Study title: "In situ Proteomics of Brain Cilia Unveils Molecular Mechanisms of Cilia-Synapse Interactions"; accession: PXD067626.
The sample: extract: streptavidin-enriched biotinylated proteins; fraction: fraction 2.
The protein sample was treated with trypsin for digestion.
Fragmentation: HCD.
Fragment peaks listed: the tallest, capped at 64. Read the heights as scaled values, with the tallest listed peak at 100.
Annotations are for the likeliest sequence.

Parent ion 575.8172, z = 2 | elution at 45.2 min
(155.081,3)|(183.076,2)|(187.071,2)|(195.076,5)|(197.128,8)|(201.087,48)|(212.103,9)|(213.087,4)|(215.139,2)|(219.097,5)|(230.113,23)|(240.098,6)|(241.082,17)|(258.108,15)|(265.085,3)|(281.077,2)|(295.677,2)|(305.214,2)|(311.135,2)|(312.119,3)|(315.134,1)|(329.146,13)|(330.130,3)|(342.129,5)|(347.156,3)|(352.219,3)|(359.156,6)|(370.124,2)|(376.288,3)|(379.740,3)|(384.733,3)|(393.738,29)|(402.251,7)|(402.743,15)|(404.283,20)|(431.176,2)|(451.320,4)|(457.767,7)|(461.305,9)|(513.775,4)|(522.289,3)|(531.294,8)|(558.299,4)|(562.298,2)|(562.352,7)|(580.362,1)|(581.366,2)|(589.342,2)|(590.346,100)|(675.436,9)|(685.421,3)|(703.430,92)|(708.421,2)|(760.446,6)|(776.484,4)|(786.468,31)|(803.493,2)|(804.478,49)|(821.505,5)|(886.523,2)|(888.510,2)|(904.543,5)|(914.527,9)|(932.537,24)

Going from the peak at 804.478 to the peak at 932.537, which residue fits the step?
The two peaks differ by 128.059; this matches glutamine (Q), residue mass 128.059.

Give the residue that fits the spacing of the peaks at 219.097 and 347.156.
A difference of 128.059 is observed; it matches glutamine (Q), residue mass 128.059.

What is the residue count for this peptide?
8 residues.

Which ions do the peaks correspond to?
y2 219.097; y3 347.156; b1 404.283; b2 461.305; b3 590.346; b4 703.430; b5 804.478; b6 932.537; y2-H2O 201.087; y3-H2O 329.146; y3-NH3 330.130; y4-NH3 431.176; b4-H2O 685.421; b5-H2O 786.468; b6-H2O 914.527; a1 376.288; a3 562.352; a4 675.436; a5 776.484; a6 904.543; internal-GE 187.071; internal-LT-H2O 197.128; internal-TQ-H2O 212.103; internal-LT 215.139; internal-TQ 230.113; internal-QE-H2O 240.098; internal-QE 258.108; internal-TQE 359.156; whole tag 305.214

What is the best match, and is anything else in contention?
(+304.21)-VGELTQEA
How sure: 0.99

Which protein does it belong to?
Spectrin beta chain (Sptbn2, Q68FG2), residues 1015 to 1022.

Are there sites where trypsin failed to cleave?
There are none.